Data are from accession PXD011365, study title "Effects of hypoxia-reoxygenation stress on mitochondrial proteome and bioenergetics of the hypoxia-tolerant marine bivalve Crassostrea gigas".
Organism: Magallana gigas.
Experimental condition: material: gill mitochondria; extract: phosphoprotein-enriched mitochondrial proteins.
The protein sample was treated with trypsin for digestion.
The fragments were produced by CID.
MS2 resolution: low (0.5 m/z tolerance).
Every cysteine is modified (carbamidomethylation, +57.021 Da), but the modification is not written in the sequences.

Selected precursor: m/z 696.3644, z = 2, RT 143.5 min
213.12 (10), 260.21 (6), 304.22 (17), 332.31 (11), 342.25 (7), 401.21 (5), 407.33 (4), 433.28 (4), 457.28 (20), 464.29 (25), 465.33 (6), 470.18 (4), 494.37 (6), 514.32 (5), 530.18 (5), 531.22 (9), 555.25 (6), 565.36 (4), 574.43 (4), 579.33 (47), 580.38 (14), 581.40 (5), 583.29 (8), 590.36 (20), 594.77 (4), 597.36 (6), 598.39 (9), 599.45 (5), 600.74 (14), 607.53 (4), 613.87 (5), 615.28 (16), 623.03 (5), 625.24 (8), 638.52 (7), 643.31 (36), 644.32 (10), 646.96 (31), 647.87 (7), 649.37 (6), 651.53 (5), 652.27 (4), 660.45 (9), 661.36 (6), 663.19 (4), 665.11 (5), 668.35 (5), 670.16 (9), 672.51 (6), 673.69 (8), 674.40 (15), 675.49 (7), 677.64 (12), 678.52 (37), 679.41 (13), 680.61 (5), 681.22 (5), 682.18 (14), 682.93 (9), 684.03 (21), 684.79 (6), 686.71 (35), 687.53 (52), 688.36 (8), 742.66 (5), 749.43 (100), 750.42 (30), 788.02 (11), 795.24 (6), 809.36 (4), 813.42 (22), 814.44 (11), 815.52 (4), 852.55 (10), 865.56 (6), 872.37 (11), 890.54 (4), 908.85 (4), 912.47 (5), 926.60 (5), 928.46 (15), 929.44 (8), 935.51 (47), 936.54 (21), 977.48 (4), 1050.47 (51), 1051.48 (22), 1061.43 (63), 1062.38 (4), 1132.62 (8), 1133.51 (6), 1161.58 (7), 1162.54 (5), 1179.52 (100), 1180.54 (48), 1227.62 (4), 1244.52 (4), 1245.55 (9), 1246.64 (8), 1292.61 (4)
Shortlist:
1. VLEDWGIN[+0.9840]GFLK (0.99)
PTMs: deamidation on N8; Chemical formula: C66H98N14O19; Precursor error: +0.7 ppm; Bond coverage: 10 of 11; Precursor neutral mass: 1390.714 Da; Order taken from the database: G6-I7
Labelled peaks: y2 260.21, y3 407.33, y4 464.29, y5 579.33, y7 749.43, y8 935.51, y9 1050.47, y10 1179.52, y10²⁺ 590.36, y11 1292.61, y11²⁺ 646.96, b2 213.12, b3 342.25, b4 457.28, b5 643.31, b7 813.42, b8 928.46, b10 1132.62, b11 1245.55, y6-H2O 674.40, y10-H2O 1161.58, b5-H2O 625.24, b11-H2O 1227.62, a5 615.28, precursor-H2O²⁺ 687.53, y4 M+1 465.33, y5 M+1 580.38, b5 M+1 644.32, y6-H2O M+1 675.49, y7 M+1 750.42, b7 M+1 814.44, b8 M+1 929.44, y8 M+1 936.54, y9 M+1 1051.48, b10 M+1 1133.51, y10 M+1 1180.54, b11 M+1 1246.64